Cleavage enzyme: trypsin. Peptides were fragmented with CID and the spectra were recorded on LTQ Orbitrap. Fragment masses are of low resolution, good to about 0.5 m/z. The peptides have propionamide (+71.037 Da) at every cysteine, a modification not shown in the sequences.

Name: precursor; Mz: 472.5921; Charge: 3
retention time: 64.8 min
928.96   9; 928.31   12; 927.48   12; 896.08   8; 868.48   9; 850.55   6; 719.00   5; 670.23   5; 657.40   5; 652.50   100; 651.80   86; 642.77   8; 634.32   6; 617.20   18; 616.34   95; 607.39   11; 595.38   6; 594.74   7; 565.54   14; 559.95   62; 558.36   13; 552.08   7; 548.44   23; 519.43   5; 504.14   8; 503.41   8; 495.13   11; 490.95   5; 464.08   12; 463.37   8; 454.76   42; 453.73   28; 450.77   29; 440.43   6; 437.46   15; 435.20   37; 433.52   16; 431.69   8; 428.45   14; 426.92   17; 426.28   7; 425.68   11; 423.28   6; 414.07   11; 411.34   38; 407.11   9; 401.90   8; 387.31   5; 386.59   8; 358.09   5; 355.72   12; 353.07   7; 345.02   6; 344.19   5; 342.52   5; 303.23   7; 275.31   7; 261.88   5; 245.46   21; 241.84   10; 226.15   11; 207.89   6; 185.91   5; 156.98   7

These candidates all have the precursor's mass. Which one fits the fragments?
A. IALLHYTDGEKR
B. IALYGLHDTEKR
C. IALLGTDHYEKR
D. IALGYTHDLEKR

Result: A, IALLHYTDGEKR.

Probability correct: 0.99
Matched peaks: y4²⁺ at 245.46; y2 at 303.23; b7²⁺ at 407.11; b4 at 411.34; y7²⁺ or y11³⁺ at 435.20; y8²⁺ at 503.41; b5 at 548.44; y9²⁺ at 559.95; y10-H2O²⁺ at 607.39; y10²⁺ at 616.34; y11²⁺ at 651.80; y7 at 868.48; b8 at 927.48